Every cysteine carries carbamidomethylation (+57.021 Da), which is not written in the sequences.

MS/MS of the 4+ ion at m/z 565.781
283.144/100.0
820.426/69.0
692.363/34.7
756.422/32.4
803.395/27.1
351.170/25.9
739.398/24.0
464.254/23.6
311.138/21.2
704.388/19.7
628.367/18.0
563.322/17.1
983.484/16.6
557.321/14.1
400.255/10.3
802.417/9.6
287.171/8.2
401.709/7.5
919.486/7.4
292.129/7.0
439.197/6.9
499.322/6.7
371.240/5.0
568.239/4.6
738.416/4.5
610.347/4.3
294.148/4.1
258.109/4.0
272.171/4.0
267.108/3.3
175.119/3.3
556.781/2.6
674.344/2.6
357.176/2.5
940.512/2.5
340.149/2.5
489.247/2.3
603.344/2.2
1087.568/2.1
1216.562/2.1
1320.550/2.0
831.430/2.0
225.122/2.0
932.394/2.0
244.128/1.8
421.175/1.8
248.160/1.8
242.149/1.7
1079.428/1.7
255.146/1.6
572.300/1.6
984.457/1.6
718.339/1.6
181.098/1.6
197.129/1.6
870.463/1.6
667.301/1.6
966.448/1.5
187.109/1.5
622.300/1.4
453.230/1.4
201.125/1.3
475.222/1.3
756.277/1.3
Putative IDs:
* LQHESQSPHEFHVFWVPR | 90%
Chemical formula: C105H146N30O27
Bonds covered: 7 of 17
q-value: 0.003
Organism: Sordaria macrospora
Neutral mass: 2259.095 Da
Residues the ladder does not order: L1-Q2, H3-F11, H12-V13
Identified fragments: 175.119 y1, 225.122 b2-NH3, 242.149 b2, 255.146 y2-NH3, 272.171 y2, 371.240 y3, 557.321 y4, 704.388 y5, 940.512 y7
Probably mixed in: FYQEVLGM[+15.9949]K, charge 2, m/z 565.78; its peaks: 294.148 y2, 311.138 b2, 351.170 y3, 439.197 b3, 464.254 y4, 563.322 y5, 568.239 b4, 692.363 y6, 820.426 y7, 983.484 y8

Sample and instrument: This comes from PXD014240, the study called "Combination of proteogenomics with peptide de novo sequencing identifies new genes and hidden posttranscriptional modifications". The sample was obtained from Sordaria macrospora. The sample: strain: R19027 (wild type); genotype: wild type; genome: PRJNA391581; material: mycelium; time: 7 days; medium: BMM liquid medium; method: trypsin digestion, pH 8. Protease for the digest: trypsin.